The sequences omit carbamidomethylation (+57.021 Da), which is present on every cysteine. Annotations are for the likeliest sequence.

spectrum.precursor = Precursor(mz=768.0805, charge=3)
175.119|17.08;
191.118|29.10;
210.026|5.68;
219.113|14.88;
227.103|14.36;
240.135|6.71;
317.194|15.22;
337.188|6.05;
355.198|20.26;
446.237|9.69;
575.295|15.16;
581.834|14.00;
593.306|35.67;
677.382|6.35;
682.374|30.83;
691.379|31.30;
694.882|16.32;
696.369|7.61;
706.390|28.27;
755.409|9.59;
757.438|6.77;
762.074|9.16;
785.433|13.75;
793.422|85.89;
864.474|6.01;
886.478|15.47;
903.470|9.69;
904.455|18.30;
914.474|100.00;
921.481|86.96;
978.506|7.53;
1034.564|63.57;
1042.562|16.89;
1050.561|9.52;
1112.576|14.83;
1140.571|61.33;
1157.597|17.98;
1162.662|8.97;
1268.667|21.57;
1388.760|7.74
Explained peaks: 175.12 y1, 317.19 y3, 446.24 y4, 593.31 y5, 706.39 y6, 793.42 y7, 921.48 y8, 1034.56 y9, 1162.66 y10, 581.83 y10++, 1388.76 y12, 694.88 y12++, 864.47 y15++, 1042.56 y18++, 219.11 b2, 575.30 b5, 785.43 b7, 914.47 b8, 1140.57 b10, 1268.67 b11, 691.38 b12++, 755.41 b13++, 903.47 y8-H2O, 904.46 y8-NH3, 682.37 b12-H2O++, 191.12 a2, 757.44 a7, 886.48 a8, 1112.58 a10, 762.07 p-H2O+++, 227.10 internal EP, 337.19 internal PEK-H2O, 355.20 internal PEK
Sequences that fit:
1. AFAERPIEPEKLQSLFEAAR: 99%
Molecular formula: C104H164N28O31; Calculated mass: 2301.2117 Da; Precursor error: +3.4 ppm; Cleavages seen: 13 of 19; Observed mass: 2301.220 Da; Residues whose order the peaks leave open: A1-F2, A3-R5, P6-I7, P9-E10

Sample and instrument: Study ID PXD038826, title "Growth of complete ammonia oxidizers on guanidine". The sample was taken from Candidatus Nitrospira inopinata. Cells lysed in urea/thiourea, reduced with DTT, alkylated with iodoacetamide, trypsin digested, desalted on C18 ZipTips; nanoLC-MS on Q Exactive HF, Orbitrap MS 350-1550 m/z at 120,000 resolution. Enzyme: trypsin. Acquired on Q Exactive HF with HCD.